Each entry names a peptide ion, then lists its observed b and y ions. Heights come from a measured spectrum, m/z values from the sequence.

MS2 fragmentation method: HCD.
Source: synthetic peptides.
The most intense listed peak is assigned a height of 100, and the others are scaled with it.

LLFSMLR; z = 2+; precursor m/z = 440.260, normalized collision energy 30
175.119 11 y1
227.175 17 b2
288.203 1 y2
419.243 6 y3
506.276 24 y4
653.344 100 y5
766.428 18 y6

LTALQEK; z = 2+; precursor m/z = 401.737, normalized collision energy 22
147.113 6 y1
215.139 31 b2
276.155 3 y2
286.176 1 b3
294.671 3 y5++
345.195 3 y6++
404.214 6 y3
517.298 18 y4
588.335 100 y5
689.383 69 y6

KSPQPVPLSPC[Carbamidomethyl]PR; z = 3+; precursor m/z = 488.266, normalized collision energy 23
175.119 1 y1
216.134 1 b2
221.126 3 b4++
265.131 12 y4++
269.653 17 b5++
308.647 4 y5++
319.187 18 b6++
367.713 10 b7++
413.716 37 y7++
441.246 48 b4
467.771 6 b9++
529.255 23 y4
538.298 10 b5
616.287 22 y5
637.367 24 b6
667.848 3 y12++
729.371 5 y6
826.424 100 y7
847.504 5 b8
934.536 4 b9

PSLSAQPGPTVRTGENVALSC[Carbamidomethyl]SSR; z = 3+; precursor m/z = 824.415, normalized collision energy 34
175.119 5 y1
185.092 17 b2
262.151 1 y2
298.176 7 b3
349.183 2 y3
385.208 6 b4
456.245 4 b5
509.214 2 y4
584.304 4 b6
596.246 4 y5
709.330 3 y6
718.849 1 y13++
768.383 1 y14++
780.367 5 y7
818.907 1 y15++
846.439 1 b17++
867.434 5 y16++
879.435 2 y8
895.944 8 y17++
944.471 100 y18++
993.478 4 y9
1008.500 10 y19++
1044.019 11 y20++
1087.535 20 y21++
1122.521 1 y10
1144.077 6 y22++
1187.593 8 y23++
1280.590 4 y12
1292.696 1 b13

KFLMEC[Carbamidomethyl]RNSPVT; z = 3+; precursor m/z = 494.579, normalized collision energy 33
120.066 100 y1
219.134 1 y2
276.171 4 b2
389.255 4 b3
483.238 3 b7++
520.295 3 b4
540.260 10 b8++
583.776 45 b9++
632.302 12 b10++
681.836 9 b11++
1206.561 1 y10

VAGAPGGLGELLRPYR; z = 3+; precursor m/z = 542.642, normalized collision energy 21
171.113 9 b2
228.134 8 b3
299.171 16 b4
396.224 1 b5
409.256 1 y6++
435.235 1 y3
453.246 1 b6
502.288 1 y8++
558.830 1 y9++
587.341 1 y10++
615.851 2 y11++
623.351 1 b8
664.378 100 y12++
699.896 2 y13++
728.407 48 y14++
763.926 13 y15++

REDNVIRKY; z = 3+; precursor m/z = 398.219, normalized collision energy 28
182.081 10 y1
258.114 2 b4++
286.151 6 b2
290.184 8 y4++
307.648 1 b5++
310.176 4 y2
339.719 8 y5++
396.740 10 y6++
401.178 46 b3
442.241 7 b7++
454.253 1 y7++
466.277 27 y3
506.288 28 b8++
515.221 100 b4
518.775 1 y8++
579.361 91 y4
614.289 18 b5
678.430 8 y5
727.373 1 b6
792.473 1 y6
907.500 1 y7
1036.542 1 y8

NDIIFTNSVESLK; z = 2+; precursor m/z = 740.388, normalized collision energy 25
147.113 3 y1
230.077 36 b2
260.197 1 y2
343.161 91 b3
347.229 5 y3
456.245 21 b4
476.271 5 y4
512.769 1 y9++
569.311 2 y10++
575.340 4 y5
603.314 4 b5
625.853 2 y11++
662.372 5 y6
704.361 2 b6
776.415 13 y7
877.463 32 y8
1024.531 100 y9
1137.615 79 y10
1250.699 11 y11

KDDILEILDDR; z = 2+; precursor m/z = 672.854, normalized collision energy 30
175.119 34 y1
244.129 25 b2
290.146 100 y2
359.156 31 b3
405.173 13 y3
472.240 25 b4
518.257 24 y4
585.324 16 b5
631.341 34 y5
714.367 14 b6
760.384 55 y6
827.451 11 b7
873.468 67 y7
940.535 5 b8
986.552 20 y8
1055.562 20 b9
1101.579 26 y9
1170.589 5 b10
1216.606 35 y10

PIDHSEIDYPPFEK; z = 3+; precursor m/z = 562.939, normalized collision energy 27
147.113 17 y1
211.144 8 b2
309.168 34 y5++
340.156 32 b6++
390.700 8 y6++
396.698 11 b7++
454.211 59 b8++
463.230 6 b4
520.277 35 y4
535.743 11 b9++
584.269 5 b10++
617.329 100 y5
679.305 34 b6
738.836 12 y12++
780.393 20 y6
895.420 35 y7
907.416 50 b8
1008.504 8 y8
1070.479 20 b9

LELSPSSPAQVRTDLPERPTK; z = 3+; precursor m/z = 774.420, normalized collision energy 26
243.134 42 b2
356.218 10 b3
443.250 10 b4
501.314 1 y4
627.335 21 b6
714.367 1 b7
720.402 1 y12++
727.410 1 y6
755.920 1 y13++
804.447 10 y14++
811.420 1 b8
840.494 5 y7
847.963 5 y15++
891.479 8 y16++
940.005 100 y17++
983.521 41 y18++
989.024 1 b18++
1040.063 34 y19++
1104.585 3 y20++

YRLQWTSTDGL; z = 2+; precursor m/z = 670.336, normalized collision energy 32
132.102 55 y1
189.123 73 y2
304.150 39 y3
320.172 24 b2
374.200 4 b5++
405.198 16 y4
424.724 7 b6++
433.256 16 b3
492.230 14 y5
561.314 100 b4
593.278 7 y6
604.788 2 b10++
747.394 75 b5
779.357 6 y7
848.441 73 b6
935.473 46 b7
1036.521 36 b8
1151.548 89 b9
1176.601 2 y10
1208.569 47 b10

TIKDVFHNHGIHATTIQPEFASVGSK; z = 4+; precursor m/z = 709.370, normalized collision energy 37
147.113 14 y1
215.139 20 b2
234.145 10 y2
281.157 2 b7+++
291.166 36 y3
390.235 26 y4
421.232 5 b7++
458.261 32 b4
461.237 29 y9++
467.246 17 b12+++
477.267 40 y5
490.925 11 b13+++
524.607 7 b14+++
524.939 7 y15+++
546.783 3 b9++
548.304 38 y6
557.329 8 b5
558.290 4 b15+++
575.294 7 b10++
627.327 7 y18+++
631.836 15 b11++
632.333 11 y12++
695.372 55 y7
700.365 27 b12++
704.398 7 b6
735.884 20 b13++
786.408 16 b14++
786.904 9 y15++
824.415 25 y8
831.415 2 y23+++
836.931 10 b15++
841.457 9 b7
893.473 8 b16++
921.468 100 y9
955.500 4 b8
957.503 4 b17++
1049.526 8 y10
1092.558 2 b9
1149.580 4 b10
1162.610 3 y11
1246.620 2 y23++
1262.664 8 b11
1263.658 7 y12